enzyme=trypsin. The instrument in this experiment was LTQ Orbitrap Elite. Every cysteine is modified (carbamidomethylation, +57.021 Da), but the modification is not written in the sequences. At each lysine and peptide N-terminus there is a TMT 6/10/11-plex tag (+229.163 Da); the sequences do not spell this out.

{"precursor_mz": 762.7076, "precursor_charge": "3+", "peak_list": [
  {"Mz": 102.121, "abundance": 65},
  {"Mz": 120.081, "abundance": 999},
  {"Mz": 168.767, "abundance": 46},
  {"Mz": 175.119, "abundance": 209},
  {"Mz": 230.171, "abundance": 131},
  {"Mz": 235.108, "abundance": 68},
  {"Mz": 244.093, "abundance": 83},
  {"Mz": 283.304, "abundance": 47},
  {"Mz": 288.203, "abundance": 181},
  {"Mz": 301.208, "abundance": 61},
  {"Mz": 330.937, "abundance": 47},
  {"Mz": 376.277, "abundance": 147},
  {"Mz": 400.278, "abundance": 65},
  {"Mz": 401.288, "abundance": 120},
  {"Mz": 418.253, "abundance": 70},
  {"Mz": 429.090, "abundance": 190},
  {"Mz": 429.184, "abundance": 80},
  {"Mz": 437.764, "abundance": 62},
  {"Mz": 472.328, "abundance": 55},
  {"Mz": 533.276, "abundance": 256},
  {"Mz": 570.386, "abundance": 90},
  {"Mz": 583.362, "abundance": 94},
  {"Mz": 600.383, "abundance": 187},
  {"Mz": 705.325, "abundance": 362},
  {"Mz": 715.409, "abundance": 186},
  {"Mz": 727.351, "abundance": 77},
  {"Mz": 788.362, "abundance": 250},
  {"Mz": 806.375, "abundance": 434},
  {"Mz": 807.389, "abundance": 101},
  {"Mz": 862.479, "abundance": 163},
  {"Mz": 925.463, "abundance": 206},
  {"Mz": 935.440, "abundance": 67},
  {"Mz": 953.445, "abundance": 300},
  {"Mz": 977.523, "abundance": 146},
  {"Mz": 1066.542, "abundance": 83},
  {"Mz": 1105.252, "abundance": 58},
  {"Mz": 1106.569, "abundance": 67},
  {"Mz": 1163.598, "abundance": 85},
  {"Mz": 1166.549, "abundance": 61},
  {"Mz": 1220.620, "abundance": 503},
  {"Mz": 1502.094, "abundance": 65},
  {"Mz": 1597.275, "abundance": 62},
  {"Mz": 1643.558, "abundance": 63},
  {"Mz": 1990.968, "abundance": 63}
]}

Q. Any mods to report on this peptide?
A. Yes, the peptide bears deamidation on N3.

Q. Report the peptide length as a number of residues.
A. It contains 19 residues.

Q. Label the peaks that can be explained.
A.
175.119 → y1 +R
288.203 → y2 +L
401.288 → y3 +L
472.328 → y4 +A
600.383 → y5 +Q
715.409 → y6 +D
862.479 → y7 +F
418.253 → b2 +ST
533.276 → b3 +N[Deamidated]
705.325 → b5 +GD
806.375 → b6 +T
953.445 → b7 +F
1066.542 → b8 +L
583.362 → y5-NH3
788.362 → b6-H2O
935.440 → b7-H2O
244.093 → internal-DQ
120.081 → imm. F
230.171 → tag ion

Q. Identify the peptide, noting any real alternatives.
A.
#1 STN[Deamidated]GDTFLGGEDFDQALLR 0.99

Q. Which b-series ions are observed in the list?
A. b2, b3, b5, b6, b7 and b8.

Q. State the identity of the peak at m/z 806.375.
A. Ion: b6. m/z: 806.375. Corresponds to the first 6 residues (STNGDT), charge 1+.

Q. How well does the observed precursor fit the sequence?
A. The calculated m/z equals 762.7078; accordingly, the error equals -0.2 ppm.

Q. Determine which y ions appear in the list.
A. y1, y2, y3, y4, y5, y6 and y7.